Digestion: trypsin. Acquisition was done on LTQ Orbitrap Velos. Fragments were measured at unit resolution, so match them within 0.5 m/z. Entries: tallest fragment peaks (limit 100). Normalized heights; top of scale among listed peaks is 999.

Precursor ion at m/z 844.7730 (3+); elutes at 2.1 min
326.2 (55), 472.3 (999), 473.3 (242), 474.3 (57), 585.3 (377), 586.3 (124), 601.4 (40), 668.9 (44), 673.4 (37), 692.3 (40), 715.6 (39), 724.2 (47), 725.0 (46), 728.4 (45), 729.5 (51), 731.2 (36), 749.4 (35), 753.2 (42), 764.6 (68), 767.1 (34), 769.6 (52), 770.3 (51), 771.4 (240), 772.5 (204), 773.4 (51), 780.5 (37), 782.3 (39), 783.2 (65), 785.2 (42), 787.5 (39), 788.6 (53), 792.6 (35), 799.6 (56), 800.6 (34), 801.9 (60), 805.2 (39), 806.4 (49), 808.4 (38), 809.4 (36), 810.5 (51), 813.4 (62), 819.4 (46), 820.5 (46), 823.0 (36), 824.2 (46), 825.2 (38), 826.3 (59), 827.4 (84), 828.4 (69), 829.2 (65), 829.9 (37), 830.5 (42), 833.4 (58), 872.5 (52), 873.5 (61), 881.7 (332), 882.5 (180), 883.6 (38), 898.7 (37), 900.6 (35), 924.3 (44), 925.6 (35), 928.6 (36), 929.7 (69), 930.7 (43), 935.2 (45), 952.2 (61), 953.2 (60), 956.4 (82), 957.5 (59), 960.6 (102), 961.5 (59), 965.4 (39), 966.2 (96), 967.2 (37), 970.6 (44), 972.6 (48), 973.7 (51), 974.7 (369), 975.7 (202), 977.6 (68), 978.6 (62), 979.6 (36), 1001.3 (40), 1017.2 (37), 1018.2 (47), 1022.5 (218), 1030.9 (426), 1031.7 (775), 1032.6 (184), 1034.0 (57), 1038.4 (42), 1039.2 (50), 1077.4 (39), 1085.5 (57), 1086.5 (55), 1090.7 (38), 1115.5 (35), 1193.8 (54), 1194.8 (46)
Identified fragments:
mz,ion
472.3,y4
585.3,y5
771.4,y6
970.6,y8
1085.5,y9
977.6,b8
1090.7,b9
881.7,b15^2+
974.7,b16^2+
1030.9,b17^2+
960.6,b8-17
1022.5,b17-17^2+ or b17-18^2+
473.3,y4 M+1
586.3,y5 M+1
961.5,b8-17 M+1
Best hit: (+42.01)-AIHTLWNVLDELDQAWLPVEK
P(correct): 80%
Competing matches: none close